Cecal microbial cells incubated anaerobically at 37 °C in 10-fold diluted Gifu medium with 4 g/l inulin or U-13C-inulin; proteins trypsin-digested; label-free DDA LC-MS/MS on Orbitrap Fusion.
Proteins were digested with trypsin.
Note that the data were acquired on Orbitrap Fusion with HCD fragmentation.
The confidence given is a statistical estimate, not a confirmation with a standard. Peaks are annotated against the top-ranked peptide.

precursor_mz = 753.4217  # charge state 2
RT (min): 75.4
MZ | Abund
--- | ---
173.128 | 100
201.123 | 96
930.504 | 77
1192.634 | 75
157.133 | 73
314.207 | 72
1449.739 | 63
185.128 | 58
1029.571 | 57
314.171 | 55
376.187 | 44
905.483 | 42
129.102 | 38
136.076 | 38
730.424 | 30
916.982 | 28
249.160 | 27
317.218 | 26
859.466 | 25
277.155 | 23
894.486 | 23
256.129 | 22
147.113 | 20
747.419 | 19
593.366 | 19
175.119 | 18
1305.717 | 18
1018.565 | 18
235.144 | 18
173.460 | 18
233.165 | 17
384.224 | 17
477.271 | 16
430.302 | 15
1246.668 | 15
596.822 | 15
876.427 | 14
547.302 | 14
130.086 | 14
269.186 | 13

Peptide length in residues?
The peptide has 13 residues.

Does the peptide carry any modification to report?
No modification to report.

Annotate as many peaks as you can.
y1+ +K 147.113, y3+ +GL 317.218, y4+ +L 430.302, y5+ +Y 593.366, y6+ +H 730.424, y7+ +E 859.466, y8+ +A 930.504, y9+ +V 1029.571, y10+ +Y 1192.634, y10++ 596.822, y11+ +L 1305.717, b2+ +SL 201.123, b3+ +L 314.207, b4+ +Y 477.271, y1-H2O+ 129.102, y1-NH3+ 130.086, a2+ 173.128, internal LY-CO 249.160, internal LY 277.155, imm(Y) 136.076

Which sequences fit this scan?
{"SLLYVAEHYLGLK": "99%"}

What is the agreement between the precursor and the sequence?
The mass error is -0.1 ppm, as the calculated m/z is 753.4218.

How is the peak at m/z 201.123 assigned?
The peak at m/z 201.123 comes from b2+, that is, the first 2 residues (SL), charge 1+.